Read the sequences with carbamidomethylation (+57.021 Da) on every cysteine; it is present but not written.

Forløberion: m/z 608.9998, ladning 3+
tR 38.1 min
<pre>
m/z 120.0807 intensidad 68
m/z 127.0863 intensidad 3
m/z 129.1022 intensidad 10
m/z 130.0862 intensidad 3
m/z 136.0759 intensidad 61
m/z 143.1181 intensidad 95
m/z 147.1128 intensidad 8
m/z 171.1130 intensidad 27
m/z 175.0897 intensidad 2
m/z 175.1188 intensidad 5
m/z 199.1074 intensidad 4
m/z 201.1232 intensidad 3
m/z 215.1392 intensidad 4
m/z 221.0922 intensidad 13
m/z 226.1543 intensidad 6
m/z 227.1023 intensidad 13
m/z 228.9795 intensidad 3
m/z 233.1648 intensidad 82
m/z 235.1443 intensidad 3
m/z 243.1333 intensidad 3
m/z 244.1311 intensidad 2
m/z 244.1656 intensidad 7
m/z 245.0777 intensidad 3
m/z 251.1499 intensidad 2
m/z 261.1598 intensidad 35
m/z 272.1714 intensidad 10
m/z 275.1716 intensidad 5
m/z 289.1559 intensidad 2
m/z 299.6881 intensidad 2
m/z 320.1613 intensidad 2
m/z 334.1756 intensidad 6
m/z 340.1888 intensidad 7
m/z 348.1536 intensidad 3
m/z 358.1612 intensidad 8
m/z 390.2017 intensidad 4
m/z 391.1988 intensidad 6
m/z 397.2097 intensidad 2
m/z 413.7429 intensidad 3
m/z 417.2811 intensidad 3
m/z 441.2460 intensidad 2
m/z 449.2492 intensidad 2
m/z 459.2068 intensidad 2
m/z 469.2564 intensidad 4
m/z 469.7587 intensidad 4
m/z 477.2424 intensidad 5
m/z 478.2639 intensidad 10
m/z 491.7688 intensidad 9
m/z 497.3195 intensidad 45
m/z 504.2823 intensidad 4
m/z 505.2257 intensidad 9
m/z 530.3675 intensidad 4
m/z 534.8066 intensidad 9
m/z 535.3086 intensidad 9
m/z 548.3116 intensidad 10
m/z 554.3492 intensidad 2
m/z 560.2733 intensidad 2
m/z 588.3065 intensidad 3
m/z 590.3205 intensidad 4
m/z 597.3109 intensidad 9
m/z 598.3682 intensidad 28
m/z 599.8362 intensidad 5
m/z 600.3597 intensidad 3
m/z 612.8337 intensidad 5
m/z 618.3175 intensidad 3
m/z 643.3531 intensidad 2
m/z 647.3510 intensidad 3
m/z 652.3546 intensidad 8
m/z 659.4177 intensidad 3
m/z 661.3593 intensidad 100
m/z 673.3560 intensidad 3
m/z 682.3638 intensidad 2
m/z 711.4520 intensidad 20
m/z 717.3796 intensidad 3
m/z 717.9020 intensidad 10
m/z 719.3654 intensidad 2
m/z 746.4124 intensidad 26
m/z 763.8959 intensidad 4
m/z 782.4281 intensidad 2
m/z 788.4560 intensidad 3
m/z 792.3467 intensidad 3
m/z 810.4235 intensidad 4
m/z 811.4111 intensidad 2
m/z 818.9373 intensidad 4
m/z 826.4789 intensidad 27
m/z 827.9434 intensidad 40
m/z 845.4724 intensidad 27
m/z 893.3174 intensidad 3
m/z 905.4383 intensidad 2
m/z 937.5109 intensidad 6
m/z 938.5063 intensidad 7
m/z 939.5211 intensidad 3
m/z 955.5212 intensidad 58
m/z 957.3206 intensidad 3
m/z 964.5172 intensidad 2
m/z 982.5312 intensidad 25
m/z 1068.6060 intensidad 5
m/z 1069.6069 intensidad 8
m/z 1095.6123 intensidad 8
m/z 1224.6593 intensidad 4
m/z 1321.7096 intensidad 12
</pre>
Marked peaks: {"147.1128": "y1+ +K", "275.1716": "y3+ +GA", "845.4724": "y8+", "982.5312": "y9+ +H", "491.7688": "y9++", "1095.6123": "y10+ +L", "548.3116": "y10++", "1224.6593": "y11+ +E", "612.8337": "y11++", "1321.7096": "y12+ +P", "661.3593": "y12++", "717.9020": "y13++ +L", "746.4124": "y14++ +G", "827.9434": "y15++ +Y", "171.1130": "b2+ +AV", "334.1756": "b3+ +Y", "391.1988": "b4+ +G", "504.2823": "b5+ +L", "129.1022": "y1-H2O+", "130.0862": "y1-NH3+", "201.1232": "y2-NH3+", "964.5172": "y9-H2O+", "652.3546": "y12-H2O++", "818.9373": "y15-H2O++", "143.1181": "a2+", "199.1074": "int(PE-CO)", "215.1392": "int(EL-CO)", "221.0922": "int(YG)", "227.1023": "int(PE)", "243.1333": "int(EL)", "251.1499": "int(LH)", "320.1613": "int(VYG)", "340.1888": "int(LPE)", "397.2097": "int(GLPE)", "477.2424": "int(PELH)", "136.0759": "immonium Y"}
Putative IDs:
- AVYGLPELHAEELKGAK, probability 0.99
Modifications: none; Calculated monoisotopic mass: 1823.9781 Da; Error: -0.3 ppm; Explained intensity: 49%; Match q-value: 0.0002; Order not fixed by the main ion series: A1-V2, A10-K14, G15-A16
Probable second peptide in the scan: FLEDLTPKPR, charge 2, m/z 608.34; its peaks: y1+ 175.1188, b2+ 261.1598, y2+ 272.1714, b3+ 390.2017, y4+ 497.3195, b4+ 505.2257, y5+ 598.3682, b5+ 618.3175, y6+ 711.4520, b6+ 719.3654, y7+ 826.4789, y8+ 955.5212, y9+ 1068.6060

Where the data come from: Sample conditions: organism: Metallosphaera javensis; material: whole cells; treatment: none (host monoculture). The protein sample was treated with trypsin for digestion. Recorded with HCD fragmentation (instrument: Orbitrap Exploris 480).